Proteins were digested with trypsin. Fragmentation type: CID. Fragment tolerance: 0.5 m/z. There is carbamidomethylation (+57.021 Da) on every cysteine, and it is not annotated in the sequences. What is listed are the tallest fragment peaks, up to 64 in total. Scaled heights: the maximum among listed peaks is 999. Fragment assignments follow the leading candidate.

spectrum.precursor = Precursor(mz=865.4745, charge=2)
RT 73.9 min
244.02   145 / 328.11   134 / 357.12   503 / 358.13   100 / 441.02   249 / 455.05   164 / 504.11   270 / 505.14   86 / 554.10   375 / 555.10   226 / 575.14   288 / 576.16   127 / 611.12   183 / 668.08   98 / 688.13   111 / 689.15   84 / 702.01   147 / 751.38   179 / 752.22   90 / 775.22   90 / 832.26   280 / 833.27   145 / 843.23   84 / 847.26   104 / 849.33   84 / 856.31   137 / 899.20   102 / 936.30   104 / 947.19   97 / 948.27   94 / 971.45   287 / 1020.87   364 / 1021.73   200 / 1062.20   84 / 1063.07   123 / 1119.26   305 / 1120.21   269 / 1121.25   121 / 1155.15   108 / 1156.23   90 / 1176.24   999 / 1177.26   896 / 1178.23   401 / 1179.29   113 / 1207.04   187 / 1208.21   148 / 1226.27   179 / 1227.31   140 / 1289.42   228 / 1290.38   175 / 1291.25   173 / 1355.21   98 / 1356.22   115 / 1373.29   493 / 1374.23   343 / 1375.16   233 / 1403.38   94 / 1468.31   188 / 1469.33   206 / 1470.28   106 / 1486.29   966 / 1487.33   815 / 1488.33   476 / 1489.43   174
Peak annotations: 244.02 is y(2), 357.12 is y(3), 504.11 is y(4), 575.14 is y(5), 688.13 is y(6), 775.22 is y(7), 832.26 is y(8), 947.19 is y(9), 1062.20 is y(10), 1119.26 is y(11), 1176.24 is y(12), 1289.42 is y(13), 751.38 is y(15)++, 328.11 is b(3), 441.02 is b(4), 554.10 is b(5), 611.12 is b(6), 668.08 is b(7), 1226.27 is b(13), 856.31 is prec-H2O++, 358.13 is y(3) M+1, 505.14 is y(4) M+1, 576.16 is y(5) M+1, 833.27 is y(8) M+1, 1120.21 is y(11) M+1, 1177.26 is y(12) M+1, 1227.31 is b(13) M+1, 1290.38 is y(13) M+1
Shortlist:
1) VEVLLGGDDGSLAFIPK [99%]
Molecular formula: C79H128N18O25 | Calculated mass: 1728.9298 Da | Precursor mass error: +2.7 ppm | Intensity explained: 46% | Cleavages seen: 14 of 16 | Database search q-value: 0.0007 | Peptide ends: one end was not made by the enzyme